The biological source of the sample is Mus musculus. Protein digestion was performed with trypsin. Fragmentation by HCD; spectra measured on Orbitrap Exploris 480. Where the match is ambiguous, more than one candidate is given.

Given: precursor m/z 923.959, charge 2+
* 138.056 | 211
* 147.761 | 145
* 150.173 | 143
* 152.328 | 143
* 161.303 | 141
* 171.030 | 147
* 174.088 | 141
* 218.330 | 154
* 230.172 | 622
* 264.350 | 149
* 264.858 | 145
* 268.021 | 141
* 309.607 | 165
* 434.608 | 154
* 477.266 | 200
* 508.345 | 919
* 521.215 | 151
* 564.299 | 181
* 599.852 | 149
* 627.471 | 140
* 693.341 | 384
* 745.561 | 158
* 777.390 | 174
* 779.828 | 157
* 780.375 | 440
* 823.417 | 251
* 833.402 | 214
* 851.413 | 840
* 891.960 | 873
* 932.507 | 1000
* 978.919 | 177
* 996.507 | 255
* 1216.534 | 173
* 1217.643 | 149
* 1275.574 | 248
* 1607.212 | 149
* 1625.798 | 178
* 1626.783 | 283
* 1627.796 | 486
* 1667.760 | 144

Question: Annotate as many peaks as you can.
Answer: b2 (477.266) | y2 (508.345) | b3 (564.299) | b4 (693.341) | b5 (780.375) | a6 (823.417) | b6-H2O (833.402) | b6 (851.413) | parent-CH4SO^2+ (891.960) | y6-CH4SO (932.507) | y6 (996.507) | b10-CH4SO (1275.574)

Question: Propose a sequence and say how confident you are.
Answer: [TMTpro]-GDSESAPEM[Oxidation]DGK[TMTpro], 0.99

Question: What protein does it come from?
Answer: TP53-binding protein 1 (Tp53bp1, P70399), residues 963 to 974 (other genes whose proteins hold it: 1).

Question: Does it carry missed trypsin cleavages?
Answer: No.

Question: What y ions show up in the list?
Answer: y2 and y6.